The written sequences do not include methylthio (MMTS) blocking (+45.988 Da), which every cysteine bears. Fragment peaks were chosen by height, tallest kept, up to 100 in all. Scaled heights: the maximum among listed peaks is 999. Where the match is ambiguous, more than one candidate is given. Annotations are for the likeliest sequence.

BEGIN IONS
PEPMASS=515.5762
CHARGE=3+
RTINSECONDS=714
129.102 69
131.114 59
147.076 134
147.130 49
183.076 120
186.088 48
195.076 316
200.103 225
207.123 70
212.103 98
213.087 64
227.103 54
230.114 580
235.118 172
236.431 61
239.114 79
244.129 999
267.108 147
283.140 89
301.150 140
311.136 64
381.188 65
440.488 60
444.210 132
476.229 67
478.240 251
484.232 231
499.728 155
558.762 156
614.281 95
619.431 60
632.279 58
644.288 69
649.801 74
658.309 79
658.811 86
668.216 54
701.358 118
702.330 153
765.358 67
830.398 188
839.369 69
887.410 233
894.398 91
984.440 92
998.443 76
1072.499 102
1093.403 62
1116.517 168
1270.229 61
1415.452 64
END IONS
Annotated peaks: 244.129 y2; 230.114 b2; 478.240 y4; 887.410 y8; 200.103 QA internal; 235.118 HP internal; 1116.517 y10; 558.762 y10 2+; 499.728 y9-NH3 2+; 702.330 y6; 301.150 b3; 147.076 y1; 444.210 y8 2+; 212.103 b2-H2O; 614.281 y11-NH3 2+; 283.140 b3-H2O; 658.309 b6; 998.443 y9-NH3; 649.801 y12-NH3 2+; 207.123 HP-CO internal; 381.188 y3; 213.087 b2-NH3; 227.103 y2-NH3; 186.088 QG internal
Best match: TQAQTQGQSHPHPQ, probability 99%
Theoretical neutral mass: 1543.7128 Da; Mass error: -3.9 ppm; Matched intensity: 63%; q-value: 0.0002; Species: Marchantia polymorpha; Neutral mass: 1543.707 Da; Order taken from the database: T1-Q2, T5-Q6, G7-Q8, S9-H10

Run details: The sample originates from Marchantia polymorpha. The protease here was trypsin. Instrument = Orbitrap Exploris 480; fragmentation = HCD.